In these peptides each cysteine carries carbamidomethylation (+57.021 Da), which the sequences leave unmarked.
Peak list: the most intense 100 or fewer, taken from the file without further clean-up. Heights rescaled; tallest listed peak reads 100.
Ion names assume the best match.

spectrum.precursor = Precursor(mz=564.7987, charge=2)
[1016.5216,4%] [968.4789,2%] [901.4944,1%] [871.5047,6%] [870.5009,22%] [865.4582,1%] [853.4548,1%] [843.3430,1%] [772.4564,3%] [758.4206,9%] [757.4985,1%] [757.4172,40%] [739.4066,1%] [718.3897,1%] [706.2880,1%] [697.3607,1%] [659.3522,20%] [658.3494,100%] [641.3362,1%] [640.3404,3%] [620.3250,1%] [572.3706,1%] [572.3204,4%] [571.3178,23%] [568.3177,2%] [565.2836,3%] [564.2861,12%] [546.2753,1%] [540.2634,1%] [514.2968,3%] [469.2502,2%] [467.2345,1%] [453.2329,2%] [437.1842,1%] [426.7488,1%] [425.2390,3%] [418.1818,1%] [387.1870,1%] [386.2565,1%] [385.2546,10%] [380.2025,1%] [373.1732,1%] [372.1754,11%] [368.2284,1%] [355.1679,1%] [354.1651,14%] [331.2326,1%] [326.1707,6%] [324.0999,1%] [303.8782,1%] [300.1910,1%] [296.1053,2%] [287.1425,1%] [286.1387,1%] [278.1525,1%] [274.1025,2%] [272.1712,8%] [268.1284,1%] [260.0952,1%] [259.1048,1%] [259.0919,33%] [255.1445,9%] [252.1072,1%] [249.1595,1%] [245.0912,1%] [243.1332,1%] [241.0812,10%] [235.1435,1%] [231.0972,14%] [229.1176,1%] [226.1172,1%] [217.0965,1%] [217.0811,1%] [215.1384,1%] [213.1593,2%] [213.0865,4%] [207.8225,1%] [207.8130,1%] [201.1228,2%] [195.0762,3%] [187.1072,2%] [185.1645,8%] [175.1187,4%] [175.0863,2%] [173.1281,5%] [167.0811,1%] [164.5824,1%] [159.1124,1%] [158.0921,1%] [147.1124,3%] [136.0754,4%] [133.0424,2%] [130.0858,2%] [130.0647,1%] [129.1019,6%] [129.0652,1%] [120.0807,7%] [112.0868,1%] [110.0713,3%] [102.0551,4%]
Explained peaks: 175.1187 y1 +R; 272.1712 y2 +P; 385.2546 y3 +L; 514.2968 y4 +E; 571.3178 y5 +G; 658.3494 y6 +S; 757.4172 y7 +V; 870.5009 y8 +L; 259.0919 b2 +EE; 372.1754 b3 +L; 158.0921 y1-17; 255.1445 y2-17; 368.2284 y3-17; 640.3404 y6-18; 739.4066 y7-18; 426.7488 y8-18^2+; 241.0812 b2-18; 354.1651 b3-18; 453.2329 b4-18; 540.2634 b5-18; 102.0551 a1; 231.0972 a2; 159.1124 int VS-28; 185.1645 int LV-28; 187.1072 int VS; 213.1593 int LV; 215.1384 int EL-28; 243.1332 int EL; 274.1025 int SGE; 300.1910 int LVS; 373.1732 int VSGE; 387.1870 int SGEL; 112.0868 R-17 immonium; 260.0952 b2 13C; 355.1679 b3-18 13C; 386.2565 y3 13C; 572.3204 y5 13C; 659.3522 y6 13C; 758.4206 y7 13C; 871.5047 y8 13C
Interpretation: EELVSGELPR
Certainty: 0.99
Molecular formula: C48H81N13O18
Precursor mass error: +0.5 ppm
Matched intensity: 77%
Cleavages seen: 8 of 9
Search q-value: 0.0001
Residues whose order the peaks leave open: none

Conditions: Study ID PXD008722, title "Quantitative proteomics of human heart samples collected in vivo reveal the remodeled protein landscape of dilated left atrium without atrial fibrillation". organism=Homo sapiens. Sample details: material: right atrium biopsy; clinical group: mitral valve regurgitation; fraction: 12. Proteins were cut into peptides with trypsin. Setup: Q Exactive, HCD.